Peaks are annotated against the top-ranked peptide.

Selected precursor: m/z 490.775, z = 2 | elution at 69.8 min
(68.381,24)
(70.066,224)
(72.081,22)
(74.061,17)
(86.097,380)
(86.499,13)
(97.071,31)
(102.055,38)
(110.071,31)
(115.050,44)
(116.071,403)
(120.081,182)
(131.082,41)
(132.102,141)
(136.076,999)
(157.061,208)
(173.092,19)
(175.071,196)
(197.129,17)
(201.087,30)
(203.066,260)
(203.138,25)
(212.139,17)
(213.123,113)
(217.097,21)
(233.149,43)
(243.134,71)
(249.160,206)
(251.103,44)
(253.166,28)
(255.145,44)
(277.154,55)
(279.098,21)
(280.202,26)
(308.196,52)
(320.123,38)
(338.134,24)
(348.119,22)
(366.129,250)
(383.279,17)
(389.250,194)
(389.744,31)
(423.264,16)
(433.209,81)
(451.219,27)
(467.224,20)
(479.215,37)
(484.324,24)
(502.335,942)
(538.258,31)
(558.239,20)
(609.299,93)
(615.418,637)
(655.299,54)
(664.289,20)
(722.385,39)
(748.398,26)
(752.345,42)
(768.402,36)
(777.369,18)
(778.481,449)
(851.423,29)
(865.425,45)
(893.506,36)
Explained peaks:
132.102: y(1) +L
233.149: y(2) +T
389.250: y(3) +R
502.335: y(4) +I
615.418: y(5) +I
778.481: y(6) +Y
389.744: y(6)^2
893.506: y(7) +D
203.066: b(2) +SD
366.129: b(3) +Y
479.215: b(4) +I
748.398: b(6) +IR
484.324: y(4)-H2O
348.119: b(3)-H2O
175.071: a(2)
338.134: a(3)
451.219: a(4)
249.160: YI-CO internal
251.103: DY-CO internal
277.154: YI internal
279.098: DY internal
383.279: IIR internal
74.061: T immonium
86.097: L/I immonium
136.076: Y immonium
Likeliest peptide: SDYIIRTL [firm]
PTMs: none
Elemental formula: C44H73N11O14
Explained intensity: 69%
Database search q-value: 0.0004
Protein: Tyrosine-protein phosphatase non-receptor type 22 (PTPN22, Q9Y2R2)
Organism: Homo sapiens
Measured neutral mass: 979.535 Da

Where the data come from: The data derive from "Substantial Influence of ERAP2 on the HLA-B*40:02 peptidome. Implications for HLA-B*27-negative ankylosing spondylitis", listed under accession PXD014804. Organism of origin: Homo sapiens. Sample conditions: strain: HMy2.C1R transfected with HLA-B*40:02; material: B lymphoblastoid cells; extract: HLA class I-bound peptides (W6/32 immunoaffinity, acid elution). No protease digestion was performed before the peptides were measured. Which instrument and fragmentation? Q Exactive and HCD.